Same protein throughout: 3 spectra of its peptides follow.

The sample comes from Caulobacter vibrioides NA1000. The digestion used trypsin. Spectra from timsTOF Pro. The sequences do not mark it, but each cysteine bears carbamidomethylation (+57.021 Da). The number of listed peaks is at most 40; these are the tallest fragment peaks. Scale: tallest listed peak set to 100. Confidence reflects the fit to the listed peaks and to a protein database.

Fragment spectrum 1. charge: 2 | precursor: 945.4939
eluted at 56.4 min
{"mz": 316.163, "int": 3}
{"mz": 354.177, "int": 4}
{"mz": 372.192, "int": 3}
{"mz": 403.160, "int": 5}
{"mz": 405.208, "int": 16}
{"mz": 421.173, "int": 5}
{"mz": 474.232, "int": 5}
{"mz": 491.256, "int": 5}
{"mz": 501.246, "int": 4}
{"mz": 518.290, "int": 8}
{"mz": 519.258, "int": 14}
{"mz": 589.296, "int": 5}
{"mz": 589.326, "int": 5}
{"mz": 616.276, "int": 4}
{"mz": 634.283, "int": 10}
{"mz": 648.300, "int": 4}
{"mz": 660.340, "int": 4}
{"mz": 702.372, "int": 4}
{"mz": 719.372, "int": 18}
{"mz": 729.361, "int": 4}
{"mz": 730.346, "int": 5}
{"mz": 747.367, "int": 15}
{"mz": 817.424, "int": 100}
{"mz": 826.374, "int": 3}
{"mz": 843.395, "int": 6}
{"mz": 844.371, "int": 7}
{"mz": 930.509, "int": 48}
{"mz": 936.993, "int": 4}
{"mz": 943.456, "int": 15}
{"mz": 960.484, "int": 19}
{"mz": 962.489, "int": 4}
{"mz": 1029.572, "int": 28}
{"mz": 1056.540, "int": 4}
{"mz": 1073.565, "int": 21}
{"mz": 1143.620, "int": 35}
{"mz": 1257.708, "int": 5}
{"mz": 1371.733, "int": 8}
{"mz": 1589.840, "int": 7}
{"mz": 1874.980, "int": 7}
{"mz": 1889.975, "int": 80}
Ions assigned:
| m/z | ion |
|---|---|
| 354.177 | b5-H2O |
| 372.192 | b5 |
| 405.208 | y3 |
| 421.173 | internal SAFD |
| 501.246 | b6-H2O |
| 518.290 | y4 |
| 519.258 | b6 |
| 589.326 | y5 |
| 616.276 | b7-H2O |
| 634.283 | b7 |
| 719.372 | a8 |
| 729.361 | b8-H2O |
| 747.367 | b8 |
| 817.424 | y7 |
| 843.395 | b9-H2O |
| 930.509 | y8 |
| 943.456 | b10-NH3 |
| 960.484 | b10 |
| 1029.572 | y9 |
| 1056.540 | b11-NH3 |
| 1073.565 | b11 |
| 1143.620 | y10 |
| 1371.733 | y12 |
| 1589.840 | y14 |
| 1889.975 | precursor |
Sequences that fit:
* GGVSAFDLNVLPMAITER (prob. 99%)

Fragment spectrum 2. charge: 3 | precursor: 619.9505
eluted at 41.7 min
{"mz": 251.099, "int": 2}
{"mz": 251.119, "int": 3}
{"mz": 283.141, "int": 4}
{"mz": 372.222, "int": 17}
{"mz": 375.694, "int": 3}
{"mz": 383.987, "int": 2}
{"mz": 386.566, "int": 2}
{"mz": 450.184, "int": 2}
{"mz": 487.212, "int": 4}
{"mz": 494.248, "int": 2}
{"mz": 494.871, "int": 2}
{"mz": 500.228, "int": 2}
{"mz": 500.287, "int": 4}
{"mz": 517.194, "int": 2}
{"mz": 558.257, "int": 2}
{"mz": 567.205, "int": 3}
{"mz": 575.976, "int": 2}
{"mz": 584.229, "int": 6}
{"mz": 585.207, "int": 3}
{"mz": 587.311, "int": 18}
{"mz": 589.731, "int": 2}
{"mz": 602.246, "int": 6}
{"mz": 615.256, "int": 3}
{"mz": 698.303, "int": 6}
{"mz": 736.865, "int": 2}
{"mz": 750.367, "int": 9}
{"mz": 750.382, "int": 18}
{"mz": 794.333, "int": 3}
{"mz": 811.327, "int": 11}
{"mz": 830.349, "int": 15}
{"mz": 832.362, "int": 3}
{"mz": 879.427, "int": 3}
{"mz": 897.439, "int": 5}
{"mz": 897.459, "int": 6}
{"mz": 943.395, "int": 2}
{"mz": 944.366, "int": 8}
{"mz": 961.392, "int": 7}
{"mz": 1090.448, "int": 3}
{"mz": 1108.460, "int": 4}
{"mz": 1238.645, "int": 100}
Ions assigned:
| m/z | ion |
|---|---|
| 372.222 | y3 |
| 375.694 | y6^2 |
| 487.212 | b5 |
| 500.287 | y4 |
| 584.229 | b6-H2O |
| 585.207 | b6-NH3 |
| 587.311 | y5 |
| 602.246 | b6 |
| 698.303 | b7-NH3 |
| 750.382 | y6 |
| 830.349 | b8 |
| 879.427 | y7-H2O |
| 897.439 | y7 |
| 943.395 | b9-H2O |
| 944.366 | b9-NH3 |
| 961.392 | b9 |
| 1090.448 | b10-H2O |
| 1108.460 | b10 |
Sequences that fit:
* NTDGVDLDMFYSQPQK (prob. 99%)

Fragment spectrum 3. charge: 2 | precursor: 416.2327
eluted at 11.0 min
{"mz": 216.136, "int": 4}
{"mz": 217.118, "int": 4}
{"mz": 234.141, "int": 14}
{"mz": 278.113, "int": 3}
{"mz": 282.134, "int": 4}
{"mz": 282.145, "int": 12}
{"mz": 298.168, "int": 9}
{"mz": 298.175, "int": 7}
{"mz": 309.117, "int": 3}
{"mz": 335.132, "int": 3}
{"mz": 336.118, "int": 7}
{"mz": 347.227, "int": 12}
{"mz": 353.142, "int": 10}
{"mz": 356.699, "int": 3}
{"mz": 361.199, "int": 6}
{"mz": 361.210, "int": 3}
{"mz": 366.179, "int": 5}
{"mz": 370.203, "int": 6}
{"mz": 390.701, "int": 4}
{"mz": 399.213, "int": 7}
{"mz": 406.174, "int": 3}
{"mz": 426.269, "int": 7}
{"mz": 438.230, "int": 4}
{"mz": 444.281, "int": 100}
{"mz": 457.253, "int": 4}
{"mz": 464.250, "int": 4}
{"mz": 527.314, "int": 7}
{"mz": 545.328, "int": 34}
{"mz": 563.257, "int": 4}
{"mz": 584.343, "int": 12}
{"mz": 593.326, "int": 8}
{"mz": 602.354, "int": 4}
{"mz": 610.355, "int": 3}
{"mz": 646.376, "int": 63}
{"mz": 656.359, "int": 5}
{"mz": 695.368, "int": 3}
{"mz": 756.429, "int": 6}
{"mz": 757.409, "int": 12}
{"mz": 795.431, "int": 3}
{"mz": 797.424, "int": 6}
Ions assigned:
| m/z | ion |
|---|---|
| 216.136 | y2-H2O |
| 217.118 | y2-NH3 |
| 234.141 | y2 |
| 298.175 | internal PIS |
| 347.227 | y3 |
| 426.269 | y4-H2O |
| 444.281 | y4 |
| 527.314 | y5-H2O |
| 545.328 | y5 |
| 646.376 | y6 |
| 756.429 | y7-H2O |
| 757.409 | y7-NH3 |
Sequences that fit:
* GQTTPISK (prob. 99%)

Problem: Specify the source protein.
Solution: TonB-dependent outer membrane receptor (CCNA_01155, A0A0H3C8S1).

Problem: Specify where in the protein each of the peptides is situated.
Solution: GGVSAFDLNVLPMAITER (138-155), NTDGVDLDMFYSQPQK (183-198), GQTTPISK (485-492).

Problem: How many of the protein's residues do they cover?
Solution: Of 977 residues, they cover 42 (4%).